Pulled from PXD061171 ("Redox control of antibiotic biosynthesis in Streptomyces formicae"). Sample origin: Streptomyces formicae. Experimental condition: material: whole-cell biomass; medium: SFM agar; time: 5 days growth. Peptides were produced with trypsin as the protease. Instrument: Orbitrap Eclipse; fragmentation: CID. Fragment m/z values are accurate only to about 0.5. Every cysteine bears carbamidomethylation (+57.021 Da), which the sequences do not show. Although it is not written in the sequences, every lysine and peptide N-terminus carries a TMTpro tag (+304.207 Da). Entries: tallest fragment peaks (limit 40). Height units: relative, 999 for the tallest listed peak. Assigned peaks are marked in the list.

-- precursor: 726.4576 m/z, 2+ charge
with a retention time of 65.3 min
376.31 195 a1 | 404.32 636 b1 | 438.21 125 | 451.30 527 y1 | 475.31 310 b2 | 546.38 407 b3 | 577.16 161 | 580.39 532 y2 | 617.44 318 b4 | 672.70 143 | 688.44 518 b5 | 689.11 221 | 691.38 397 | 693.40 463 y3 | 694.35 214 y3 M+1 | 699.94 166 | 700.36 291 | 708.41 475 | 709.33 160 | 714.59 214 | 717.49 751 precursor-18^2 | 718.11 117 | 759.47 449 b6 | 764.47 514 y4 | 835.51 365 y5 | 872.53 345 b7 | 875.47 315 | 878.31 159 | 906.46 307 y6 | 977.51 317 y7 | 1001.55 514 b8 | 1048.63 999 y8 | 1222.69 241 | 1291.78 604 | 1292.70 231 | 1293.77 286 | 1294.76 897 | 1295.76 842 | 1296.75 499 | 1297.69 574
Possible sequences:
* VAAAAALEK (99%)
Formula: C53[13C]14H116N12[15N]4O18; Monoisotopic mass: 1450.9005 Da; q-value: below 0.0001; Protein: Probable helicase HelY (KY5_1432c, A0A291Q3V7); Organism: Streptomyces formicae; Order taken from the database: none